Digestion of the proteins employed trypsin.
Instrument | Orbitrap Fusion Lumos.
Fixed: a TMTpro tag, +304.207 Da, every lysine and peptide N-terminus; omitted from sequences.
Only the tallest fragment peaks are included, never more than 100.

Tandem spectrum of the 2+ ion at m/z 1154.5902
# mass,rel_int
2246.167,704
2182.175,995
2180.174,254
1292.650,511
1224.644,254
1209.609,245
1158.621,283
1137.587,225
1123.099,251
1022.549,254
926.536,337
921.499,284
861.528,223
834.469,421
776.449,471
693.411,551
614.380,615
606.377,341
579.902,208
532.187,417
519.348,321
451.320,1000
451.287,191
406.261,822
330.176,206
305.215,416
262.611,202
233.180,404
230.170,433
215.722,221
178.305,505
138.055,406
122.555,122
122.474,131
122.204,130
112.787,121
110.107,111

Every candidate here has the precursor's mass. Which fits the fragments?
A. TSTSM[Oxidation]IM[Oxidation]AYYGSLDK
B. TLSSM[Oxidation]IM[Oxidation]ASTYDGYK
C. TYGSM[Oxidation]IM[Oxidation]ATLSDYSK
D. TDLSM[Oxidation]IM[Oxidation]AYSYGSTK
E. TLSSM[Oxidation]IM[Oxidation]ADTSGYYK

TLSSM[Oxidation]IM[Oxidation]ADTSGYYK, candidate E. b and y ions matched to peaks: 2 for A, 7 for B, 2 for C, 2 for D and 10 for E.

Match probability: 0.99
Assigned peaks: y1 451.32, b1 406.26, y2 614.38, b4 693.41, b5-CH4SO 776.45, y4 834.47, cleaved tag 305.22, b3 606.38, b2 519.35, y5 921.50, y6 1022.55, y7 1137.59